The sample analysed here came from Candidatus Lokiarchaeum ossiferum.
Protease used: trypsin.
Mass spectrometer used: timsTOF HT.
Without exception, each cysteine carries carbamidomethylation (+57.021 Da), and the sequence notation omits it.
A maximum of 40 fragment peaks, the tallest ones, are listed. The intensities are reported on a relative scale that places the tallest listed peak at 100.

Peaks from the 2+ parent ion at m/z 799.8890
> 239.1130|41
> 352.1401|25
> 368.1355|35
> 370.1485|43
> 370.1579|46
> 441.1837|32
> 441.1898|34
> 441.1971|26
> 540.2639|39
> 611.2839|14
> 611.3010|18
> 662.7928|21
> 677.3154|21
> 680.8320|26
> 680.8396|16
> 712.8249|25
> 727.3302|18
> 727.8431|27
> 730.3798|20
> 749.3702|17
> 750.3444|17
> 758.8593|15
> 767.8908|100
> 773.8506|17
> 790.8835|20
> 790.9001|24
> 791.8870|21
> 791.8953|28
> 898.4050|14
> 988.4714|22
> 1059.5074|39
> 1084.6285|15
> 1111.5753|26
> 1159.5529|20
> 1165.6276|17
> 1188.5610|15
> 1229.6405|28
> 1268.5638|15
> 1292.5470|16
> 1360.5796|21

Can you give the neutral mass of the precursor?
Computed: 1597.763 Da. Method: (m/z − 1.00728) × 2.

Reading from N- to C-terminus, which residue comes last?
Lysine, K.

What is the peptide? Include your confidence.
THMAVAEELM(+15.99)HSVK - 99%

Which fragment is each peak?
239.1130 (b2); 352.1401 (b3-H2O); 370.1579 (b3); 441.1898 (b4); 540.2639 (b5); 611.3010 (b6); 680.8320 (y12(2+)); 730.3798 (y6); 749.3702 (y13(2+)); 767.8908 (p-CH4SO(2+)); 790.8835 (p-H2O(2+)); 988.4714 (y8); 1059.5074 (y9); 1229.6405 (y11)

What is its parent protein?
Uncharacterized protein (NEF87_004051, A0ABY6HWK5), residues 386 to 399.

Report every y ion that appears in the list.
y6, y8, y9, y11, y12 and y13.

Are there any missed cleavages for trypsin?
No site was missed.